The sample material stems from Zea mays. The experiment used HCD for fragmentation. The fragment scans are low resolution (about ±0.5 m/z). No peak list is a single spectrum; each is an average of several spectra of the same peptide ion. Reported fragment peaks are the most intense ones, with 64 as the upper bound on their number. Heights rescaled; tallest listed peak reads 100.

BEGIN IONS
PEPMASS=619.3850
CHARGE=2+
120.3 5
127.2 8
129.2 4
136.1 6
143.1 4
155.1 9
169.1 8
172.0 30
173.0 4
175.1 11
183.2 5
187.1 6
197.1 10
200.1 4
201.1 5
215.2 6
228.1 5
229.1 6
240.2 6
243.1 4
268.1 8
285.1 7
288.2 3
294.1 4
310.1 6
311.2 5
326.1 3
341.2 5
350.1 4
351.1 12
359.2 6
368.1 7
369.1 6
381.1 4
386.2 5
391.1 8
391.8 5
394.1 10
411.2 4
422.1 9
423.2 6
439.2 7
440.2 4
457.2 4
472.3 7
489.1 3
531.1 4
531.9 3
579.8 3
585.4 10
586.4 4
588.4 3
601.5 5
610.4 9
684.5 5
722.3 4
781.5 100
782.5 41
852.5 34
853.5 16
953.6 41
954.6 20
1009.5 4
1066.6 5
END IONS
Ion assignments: b2-NH3 = 155.1, b2 = 172.0, y1 = 175.1, b3-NH3 = 268.1, b3 = 285.1, y2 = 288.2, y3-H2O = 341.2, y3 = 359.2, b4-H2O = 368.1, b4 = 386.2, y7++ = 391.1, b5-H2O = 439.2, b5 = 457.2, y4 = 472.3, y5 = 585.4, y5 iso1 = 586.4, prec-H2O++ = 610.4, y6 = 684.5, y7 = 781.5, y7 iso1 = 782.5, y8 = 852.5, y8 iso1 = 853.5, y9 = 953.6, y9 iso1 = 954.6, y10 = 1066.6
Best candidate: GNLTAPVILALR [firm]
Mods: none
Molecular formula: C56H100N16O15
Theoretical neutral mass: 1236.7554 Da
Order not shown by the fragments: G1-N2